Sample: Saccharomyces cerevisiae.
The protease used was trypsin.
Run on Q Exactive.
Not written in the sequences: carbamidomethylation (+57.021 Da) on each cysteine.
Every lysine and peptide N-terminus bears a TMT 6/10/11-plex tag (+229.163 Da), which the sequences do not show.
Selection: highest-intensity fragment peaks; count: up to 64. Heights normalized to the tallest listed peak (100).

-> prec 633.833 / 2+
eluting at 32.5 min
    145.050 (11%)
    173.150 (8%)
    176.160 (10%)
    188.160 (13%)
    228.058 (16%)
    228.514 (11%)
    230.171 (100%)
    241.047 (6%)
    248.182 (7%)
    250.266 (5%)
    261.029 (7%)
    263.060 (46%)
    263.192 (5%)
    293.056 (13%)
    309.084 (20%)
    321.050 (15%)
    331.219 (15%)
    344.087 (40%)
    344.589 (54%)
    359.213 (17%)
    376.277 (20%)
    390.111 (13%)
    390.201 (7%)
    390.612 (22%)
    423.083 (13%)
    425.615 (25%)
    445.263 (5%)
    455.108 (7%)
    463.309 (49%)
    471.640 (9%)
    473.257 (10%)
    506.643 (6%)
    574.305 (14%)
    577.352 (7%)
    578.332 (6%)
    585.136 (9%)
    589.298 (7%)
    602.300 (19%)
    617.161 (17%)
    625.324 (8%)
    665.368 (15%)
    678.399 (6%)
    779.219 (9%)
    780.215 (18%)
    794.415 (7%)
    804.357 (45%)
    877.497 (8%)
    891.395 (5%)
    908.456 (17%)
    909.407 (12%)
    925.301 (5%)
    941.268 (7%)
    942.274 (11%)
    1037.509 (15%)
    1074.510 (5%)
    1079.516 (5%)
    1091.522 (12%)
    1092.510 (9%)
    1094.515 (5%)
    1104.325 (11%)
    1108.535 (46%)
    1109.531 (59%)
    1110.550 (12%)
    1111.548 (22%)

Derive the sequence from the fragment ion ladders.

The 2+ precursor at m/z 633.833 corresponds to a neutral mass of 1265.651 Da.

Take water plus a proton (19.018) as the start and read the y series from the C-terminus:
y1 376.277: +357.259 = K(+229.16)
y2 463.309: +87.032 = S
y3 578.332: +115.023 = D
y4 665.368: +87.036 = S
y5 794.415: +129.047 = E
y6 908.456: +114.041 = N
Between the last y ion and the whole peptide (MH+): 358.20 = E with the terminal +229.16

The b-ion series, read from the N-terminus, with a start of 1.007 (one proton):
b1 359.213: +358.206 = E with the terminal +229.16
b2 473.257: +114.044 = N
b3 602.300: +129.043 = E
b5 804.357: +202.057 = tentatively D + S, order unknown
b6 891.395: +87.038 = S
Spacing between the final b ion and MH+ minus water: 357.25 = K(+229.16)

We match the spectrum to ENESDSK, calculated mass 1265.651 Da.

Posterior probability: 99%
Fragment ions: 230.171 is intact tag, 331.219 is a1, 359.213 is b1, 376.277 is y1, 445.263 is a2, 463.309 is y2, 473.257 is b2, 574.305 is a3, 578.332 is y3, 602.300 is b3, 625.324 is prec-NH3^2, 665.368 is y4, 794.415 is y5, 804.357 is b5, 891.395 is b6, 908.456 is y6